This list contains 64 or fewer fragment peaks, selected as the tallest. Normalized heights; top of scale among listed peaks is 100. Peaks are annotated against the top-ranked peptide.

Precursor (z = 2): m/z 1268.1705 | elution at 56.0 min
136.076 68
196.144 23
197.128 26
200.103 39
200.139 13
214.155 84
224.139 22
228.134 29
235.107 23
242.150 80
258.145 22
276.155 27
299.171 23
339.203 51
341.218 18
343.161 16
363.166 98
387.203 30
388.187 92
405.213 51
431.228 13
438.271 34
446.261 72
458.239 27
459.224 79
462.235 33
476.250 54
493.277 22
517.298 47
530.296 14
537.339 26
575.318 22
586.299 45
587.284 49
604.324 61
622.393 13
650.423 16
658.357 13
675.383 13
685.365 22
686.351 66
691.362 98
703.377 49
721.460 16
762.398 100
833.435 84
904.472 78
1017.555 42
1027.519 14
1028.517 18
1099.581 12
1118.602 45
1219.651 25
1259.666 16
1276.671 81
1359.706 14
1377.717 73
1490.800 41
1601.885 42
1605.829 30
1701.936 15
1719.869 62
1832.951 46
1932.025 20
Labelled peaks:
136.076 immonium Y
200.103 internal-AQ
200.139 internal-QV-CO
214.155 a(2)
224.139 b(2)-H2O
228.134 internal-QV
235.107 internal-YA
242.150 b(2)
258.145 y(2)-H2O
276.155 y(2)
299.171 internal-AQV
341.218 internal-QVI
343.161 internal-IND
363.166 internal-YAQ
387.203 b(3)-H2O
388.187 b(3)-NH3
405.213 b(3)
446.261 y(4)
458.239 b(4)-H2O
459.224 b(4)-NH3
462.235 internal-YAQV
476.250 b(4)
517.298 y(5)
586.299 b(5)-H2O
587.284 b(5)-NH3
604.324 y(6)
675.383 a(6)
685.365 b(6)-H2O
686.351 b(6)-NH3
691.362 y(7)
703.377 b(6)
762.398 y(8)
833.435 y(9)
904.472 y(10)
1017.555 y(11)
1027.519 b(9)-H2O
1028.517 b(9)-H2O isotope
1118.602 y(12)
1219.651 y(13)
1259.666 b(11)
1276.671 y(14)
1359.706 y(15)-H2O
1377.717 y(15)
1490.800 y(16)
1605.829 y(17)
1719.869 y(18)
1832.951 y(19)
Sequence: QIYAQVINDLTGTTLAAASSAGLEK (99%)
Source protein: Large ribosomal subunit protein uL18 (rplR, A0A2D3NDF7) | Location: 37-61 | Organism: Prevotella intermedia | Observed mass: 2534.326 Da | Residues the ladder does not order: Q1-I2, Q5-V6, G22-L23, E24-K25

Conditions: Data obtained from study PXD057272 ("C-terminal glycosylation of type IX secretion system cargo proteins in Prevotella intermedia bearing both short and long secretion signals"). Sample organism: Prevotella intermedia ATCC 25611 = DSM 20706. The sample: strain: ATCC 25611; medium: brain-heart infusion and tryptic soy broth with hemin, vitamin K and cysteine; time: 24 h growth. Digestion was done with trypsin. The instrument used was Orbitrap Fusion Lumos.